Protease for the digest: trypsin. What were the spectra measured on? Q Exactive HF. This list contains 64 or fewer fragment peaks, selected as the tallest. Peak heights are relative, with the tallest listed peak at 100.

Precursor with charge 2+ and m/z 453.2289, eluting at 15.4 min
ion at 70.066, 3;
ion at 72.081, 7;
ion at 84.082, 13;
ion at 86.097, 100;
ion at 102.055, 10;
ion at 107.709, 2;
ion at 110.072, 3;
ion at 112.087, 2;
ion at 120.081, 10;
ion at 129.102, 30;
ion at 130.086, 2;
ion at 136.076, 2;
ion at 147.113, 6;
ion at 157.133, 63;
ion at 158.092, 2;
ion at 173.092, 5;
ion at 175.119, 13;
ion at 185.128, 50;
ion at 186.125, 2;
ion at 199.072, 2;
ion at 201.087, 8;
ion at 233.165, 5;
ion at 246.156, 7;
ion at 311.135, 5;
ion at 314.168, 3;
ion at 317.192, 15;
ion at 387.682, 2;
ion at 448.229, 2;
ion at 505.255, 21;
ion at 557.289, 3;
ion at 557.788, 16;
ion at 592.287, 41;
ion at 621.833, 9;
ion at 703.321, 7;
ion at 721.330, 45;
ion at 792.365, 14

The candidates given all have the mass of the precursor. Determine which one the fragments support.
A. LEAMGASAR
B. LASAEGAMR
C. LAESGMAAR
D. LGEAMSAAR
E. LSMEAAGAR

Best fit: C
Compare the matched b and y ions: 5 for A, 4 for B, 10 for C, 4 for D and 3 for E.

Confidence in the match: almost certain, 99%
Assigned peaks:
* 86.10 = immonium L/I
* 102.06 = immonium E
* 112.09 = immonium R-17
* 157.13 = a2
* 158.09 = y1-17
* 173.09 = internal AE-28
* 175.12 = y1
* 185.13 = b2
* 201.09 = internal AE
* 246.16 = y2
* 314.17 = b3
* 317.19 = y3
* 387.68 = y8-18^2+
* 448.23 = y4
* 505.26 = y5
* 592.29 = y6
* 703.32 = y7-18
* 721.33 = y7
* 792.37 = y8